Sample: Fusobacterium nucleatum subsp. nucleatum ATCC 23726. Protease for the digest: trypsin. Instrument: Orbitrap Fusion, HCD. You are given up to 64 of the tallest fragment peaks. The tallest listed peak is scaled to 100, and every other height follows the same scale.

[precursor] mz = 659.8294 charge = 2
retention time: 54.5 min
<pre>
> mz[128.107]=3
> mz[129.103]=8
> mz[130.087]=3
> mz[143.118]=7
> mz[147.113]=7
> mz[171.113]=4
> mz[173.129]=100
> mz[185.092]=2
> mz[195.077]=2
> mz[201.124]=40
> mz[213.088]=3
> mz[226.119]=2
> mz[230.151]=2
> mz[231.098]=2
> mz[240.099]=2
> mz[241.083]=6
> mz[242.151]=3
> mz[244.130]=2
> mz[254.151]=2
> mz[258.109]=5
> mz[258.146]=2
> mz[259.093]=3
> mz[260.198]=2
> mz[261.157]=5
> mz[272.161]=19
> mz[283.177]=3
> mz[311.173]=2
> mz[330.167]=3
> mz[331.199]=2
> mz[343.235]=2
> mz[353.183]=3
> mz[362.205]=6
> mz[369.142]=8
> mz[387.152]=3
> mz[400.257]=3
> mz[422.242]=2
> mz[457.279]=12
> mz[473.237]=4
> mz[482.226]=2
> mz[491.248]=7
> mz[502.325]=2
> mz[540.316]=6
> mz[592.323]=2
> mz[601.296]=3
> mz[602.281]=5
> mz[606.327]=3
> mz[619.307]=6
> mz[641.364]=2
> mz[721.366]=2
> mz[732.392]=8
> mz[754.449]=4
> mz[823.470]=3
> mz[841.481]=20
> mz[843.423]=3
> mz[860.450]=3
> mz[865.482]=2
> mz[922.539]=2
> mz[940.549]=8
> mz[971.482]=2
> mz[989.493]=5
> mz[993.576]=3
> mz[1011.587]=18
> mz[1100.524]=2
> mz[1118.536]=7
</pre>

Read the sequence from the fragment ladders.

The 2+ precursor at m/z 659.8294 corresponds to a neutral mass of 1317.644 Da.

y-ion series, C-terminus onward, starting at 19.018 (water plus a proton):
y1 147.113: +128.095 = K
y2 261.157: +114.044 = N
y3 362.205: +101.048 = T
y4 491.248: +129.043 = E
y5 619.307: +128.059 = Q
y6 732.392: +113.085 = L/I
y7 860.450: +128.058 = Q
y8 989.493: +129.043 = E
y9 1118.536: +129.043 = E
From the final y ion to the whole peptide (MH+): 200.12 = perhaps L/I + S, or T + V (order unknown)

We read the b series from the N-terminus, starting from a proton (1.007):
b2 201.124: +200.117 = perhaps L/I + S, or T + V (order unknown)
b3 330.167: +129.043 = E

These singly charged ions give only part of the sequence: (200.117 Da)EEQLQETNK. Each L may be isoleucine.

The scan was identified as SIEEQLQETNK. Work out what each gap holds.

SI accounts for the 200.117 gap (calc. 200.116).
Peptide mass: 1317.641 Da (calculated).

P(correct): 99%
Fragment annotation: 147.113 -> y1, 261.157 -> y2, 362.205 -> y3, 491.248 -> y4, 619.307 -> y5, 732.392 -> y6, 860.450 -> y7, 989.493 -> y8, 1118.536 -> y9, 201.124 -> b2, 330.167 -> b3, 129.103 -> y1-H2O, 130.087 -> y1-NH3, 244.130 -> y2-NH3, 473.237 -> y4-H2O, 601.296 -> y5-H2O, 602.281 -> y5-NH3, 843.423 -> y7-NH3, 971.482 -> y8-H2O, 1100.524 -> y9-H2O, 173.129 -> a2, 213.088 -> int ET-H2O, 231.098 -> int ET, 240.099 -> int EQ-H2O, 241.083 -> int EE-H2O, 242.151 -> int QL, 258.109 -> int EQ, 259.093 -> int EE, 369.142 -> int EEQ-H2O, 387.152 -> int EEQ